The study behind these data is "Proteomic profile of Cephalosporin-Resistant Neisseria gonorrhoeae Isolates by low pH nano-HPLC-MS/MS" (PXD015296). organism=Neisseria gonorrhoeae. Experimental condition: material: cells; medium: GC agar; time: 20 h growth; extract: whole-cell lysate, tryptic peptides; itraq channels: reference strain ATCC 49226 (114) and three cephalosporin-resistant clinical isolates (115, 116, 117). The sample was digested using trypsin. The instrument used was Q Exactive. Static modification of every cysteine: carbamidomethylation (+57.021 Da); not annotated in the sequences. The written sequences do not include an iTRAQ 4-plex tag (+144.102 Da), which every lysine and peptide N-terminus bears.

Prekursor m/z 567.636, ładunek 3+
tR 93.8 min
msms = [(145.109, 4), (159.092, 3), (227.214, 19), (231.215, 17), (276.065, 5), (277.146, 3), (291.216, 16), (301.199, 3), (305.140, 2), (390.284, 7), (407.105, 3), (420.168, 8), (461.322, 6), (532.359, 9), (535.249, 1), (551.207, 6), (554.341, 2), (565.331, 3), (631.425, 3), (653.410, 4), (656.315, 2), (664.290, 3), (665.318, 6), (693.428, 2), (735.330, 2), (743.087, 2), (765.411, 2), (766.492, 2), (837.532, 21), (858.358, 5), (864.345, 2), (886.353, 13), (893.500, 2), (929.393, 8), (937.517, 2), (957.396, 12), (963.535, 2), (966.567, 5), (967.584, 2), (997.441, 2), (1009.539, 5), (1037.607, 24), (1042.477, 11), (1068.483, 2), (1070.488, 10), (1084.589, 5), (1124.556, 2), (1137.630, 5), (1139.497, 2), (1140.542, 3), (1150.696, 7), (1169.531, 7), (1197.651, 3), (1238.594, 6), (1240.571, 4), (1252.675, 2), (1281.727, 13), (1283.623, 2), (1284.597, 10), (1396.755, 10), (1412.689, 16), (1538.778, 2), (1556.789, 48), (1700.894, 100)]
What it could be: {"CDMIAEAIVAAVK with a sodium ion in place of a proton (+21.982 Da) (unlocalised)": "90%"}
From protein: Succinate--CoA ligase [ADP-forming] subunit beta (sucC, Q5F878); Position in protein: 326-338; Protein's organism: Neisseria gonorrhoeae; Neutral mass: 1699.886 Da
Peak assignments: tag ion at 145.11 | a1 at 277.15 | y1 at 291.22 | b1 at 305.14 | y2 at 390.28 | b2 at 420.17 | y3 at 461.32 | y4 at 532.36 | b3 at 551.21 | y5 at 631.43 | b4 at 664.29 | b5 at 735.33 | a6 at 858.36 | b6 at 886.35 | a7 at 929.39 | b7 at 957.40 | y8 at 966.57 | y9 at 1037.61 | a8 at 1042.48 | b8 at 1070.49 | y10 at 1150.70 | b9 at 1169.53 | b10 at 1240.57 | y11 at 1281.73 | y12 at 1396.76 | p at 1700.89